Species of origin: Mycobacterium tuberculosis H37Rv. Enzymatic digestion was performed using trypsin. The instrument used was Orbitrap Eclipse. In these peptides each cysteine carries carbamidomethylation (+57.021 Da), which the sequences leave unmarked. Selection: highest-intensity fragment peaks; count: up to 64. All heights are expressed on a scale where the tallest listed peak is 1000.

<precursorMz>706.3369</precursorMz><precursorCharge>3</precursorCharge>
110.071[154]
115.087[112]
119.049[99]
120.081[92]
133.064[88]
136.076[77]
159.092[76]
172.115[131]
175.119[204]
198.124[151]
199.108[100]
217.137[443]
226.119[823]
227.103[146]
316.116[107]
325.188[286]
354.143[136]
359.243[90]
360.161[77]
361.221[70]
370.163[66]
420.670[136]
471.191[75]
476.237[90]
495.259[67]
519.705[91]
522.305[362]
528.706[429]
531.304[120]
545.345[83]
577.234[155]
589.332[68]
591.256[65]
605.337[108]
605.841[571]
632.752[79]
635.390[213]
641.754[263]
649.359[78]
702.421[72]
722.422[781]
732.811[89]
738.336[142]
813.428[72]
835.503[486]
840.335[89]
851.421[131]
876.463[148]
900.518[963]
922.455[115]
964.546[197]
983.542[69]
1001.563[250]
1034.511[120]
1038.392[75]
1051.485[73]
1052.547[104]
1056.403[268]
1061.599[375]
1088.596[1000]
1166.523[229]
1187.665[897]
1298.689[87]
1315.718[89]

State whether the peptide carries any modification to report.
Negative.

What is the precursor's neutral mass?
That works out to 2115.989 Da: (m/z − 1.00728) × 3.

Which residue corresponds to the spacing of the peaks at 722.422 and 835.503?
They sit 113.081 apart, and that matches leucine or isoleucine (L/I) (residue mass 113.084).

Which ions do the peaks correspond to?
ion	m/z
imm H	110.071
imm F	120.081
imm Y	136.076
y1	175.119
b3	354.143
y3	359.243
b6(2+)	370.163
b8(2+)	471.191
b9-H2O(2+)	519.705
y4	522.305
b9(2+)	528.706
y9(2+)	531.304
b10(2+)	577.234
b11-H2O(2+)	632.752
y5	635.390
b11(2+)	641.754
y6	722.422
b13-H2O(2+)	732.811
y7	835.503
y8	964.546
b9-H2O	1038.392
b9	1056.403
y9	1061.599

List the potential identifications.
TDHFTHSDDPELSLYALR
Assignment confidence: very strong
Other contenders: none found
Probably co-isolated: MIDEALFDAEEK (2+, m/z 705.83): b3 360.161, y4 476.237, y6 738.336, y7 851.421, y8 922.455, y10 1166.523